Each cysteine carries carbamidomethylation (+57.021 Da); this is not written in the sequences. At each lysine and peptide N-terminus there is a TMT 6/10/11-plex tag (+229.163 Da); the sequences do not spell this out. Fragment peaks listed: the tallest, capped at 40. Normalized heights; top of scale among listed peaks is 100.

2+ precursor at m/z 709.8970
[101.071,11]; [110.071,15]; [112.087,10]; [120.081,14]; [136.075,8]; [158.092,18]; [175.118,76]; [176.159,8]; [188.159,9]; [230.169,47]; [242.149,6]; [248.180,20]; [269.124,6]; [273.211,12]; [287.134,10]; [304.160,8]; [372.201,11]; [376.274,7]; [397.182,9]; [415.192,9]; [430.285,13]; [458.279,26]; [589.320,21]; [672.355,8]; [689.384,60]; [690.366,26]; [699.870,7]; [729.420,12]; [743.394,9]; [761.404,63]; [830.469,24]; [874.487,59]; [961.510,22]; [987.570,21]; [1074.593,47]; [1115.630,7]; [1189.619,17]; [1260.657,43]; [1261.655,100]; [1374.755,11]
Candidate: DLMTALLQER, probability 90%; alternatively DLMTAILQER, probability 5%
Mass alone cannot separate the I and L versions.
PTMs: only the fixed ones; Theoretical neutral mass: 1417.7802 Da; Precursor mass error: -0.5 ppm; Share of listed intensity explained: 61%; Cleavages seen: 9 of 9; Measured neutral mass: 1417.779 Da; Residues the ladder does not order: none
Fragment ions (best match):
101.071	immonium Q
112.087	immonium R-NH3
158.092	y1-NH3
175.118	y1
230.169	whole tag
242.149	internal LQ
287.134	y2-NH3
304.160	y2
415.192	y3-NH3
430.285	a2
458.279	b2
589.320	b3
672.355	b4-H2O
690.366	b4
729.420	y6
743.394	b5-H2O
761.404	b5
830.469	y7
874.487	b6
961.510	y8
987.570	b7
1074.593	y9
1115.630	b8

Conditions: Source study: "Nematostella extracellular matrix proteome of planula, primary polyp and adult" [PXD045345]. The sample was sourced from Nematostella vectensis. Sample details: material: decellularized mesoglea (extracellular matrix). The peptides come from proteins digested with trypsin. Instrument = Q Exactive.